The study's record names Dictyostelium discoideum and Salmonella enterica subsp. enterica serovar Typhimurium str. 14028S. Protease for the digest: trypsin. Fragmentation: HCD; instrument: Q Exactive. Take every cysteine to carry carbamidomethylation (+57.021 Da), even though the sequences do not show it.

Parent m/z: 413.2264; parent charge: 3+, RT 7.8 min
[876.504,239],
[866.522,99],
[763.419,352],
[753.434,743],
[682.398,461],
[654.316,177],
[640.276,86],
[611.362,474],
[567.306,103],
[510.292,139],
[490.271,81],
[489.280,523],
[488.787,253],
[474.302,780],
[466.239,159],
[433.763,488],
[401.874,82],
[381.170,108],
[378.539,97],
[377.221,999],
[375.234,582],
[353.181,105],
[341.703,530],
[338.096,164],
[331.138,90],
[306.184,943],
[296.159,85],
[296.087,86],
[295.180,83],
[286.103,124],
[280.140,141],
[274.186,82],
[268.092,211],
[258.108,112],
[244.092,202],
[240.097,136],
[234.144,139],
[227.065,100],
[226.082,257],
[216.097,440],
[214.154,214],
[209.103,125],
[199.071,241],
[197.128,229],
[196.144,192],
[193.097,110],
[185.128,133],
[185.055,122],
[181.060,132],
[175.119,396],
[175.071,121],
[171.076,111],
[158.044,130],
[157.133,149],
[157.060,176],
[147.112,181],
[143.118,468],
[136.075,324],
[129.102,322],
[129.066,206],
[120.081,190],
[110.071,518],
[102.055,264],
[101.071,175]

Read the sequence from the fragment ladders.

The precursor is at m/z 413.2264, its charge is 3+, and its neutral mass is 1236.657 Da.

Starting from water plus a proton (19.018), the y series reads from the C-terminus:
y1 175.119: +156.101 = R
y2 274.186: +99.067 = V
y3 375.234: +101.048 = T
y4 474.302: +99.068 = V
y5 611.362: +137.060 = H
y6 682.398: +71.036 = A
y7 753.434: +71.036 = A
y8 866.522: +113.088 = L/I
Subtracting the last y ion from MH+: 371.14 = an unread stretch

Putting the steps together: [371.14]LAAHVTVR. This is not a full sequence. Read L as L or I.

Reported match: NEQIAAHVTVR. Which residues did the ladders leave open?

371.14 Da is NEQ, whose residues add up to 371.144.
The peptide's calculated mass is 1236.657 Da.

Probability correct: 99%
Peak annotations: {"101.07": "Imm-Q", "102.06": "Imm-E", "110.07": "Imm-H", "157.13": "IA-CO internal", "175.12": "y1", "185.13": "IA internal", "209.10": "AH internal", "216.10": "a2", "226.08": "b2-H2O", "227.07": "b2-NH3", "240.10": "EQ-H2O internal", "244.09": "b2", "258.11": "EQ internal", "274.19": "y2", "280.14": "AAH internal", "306.18": "y5 2+", "341.70": "y6 2+", "375.23": "y3", "377.22": "y7 2+", "433.76": "y8 2+", "474.30": "y4", "488.79": "y9-H2O 2+", "489.28": "y9-NH3 2+", "611.36": "y5", "682.40": "y6", "753.43": "y7", "866.52": "y8"}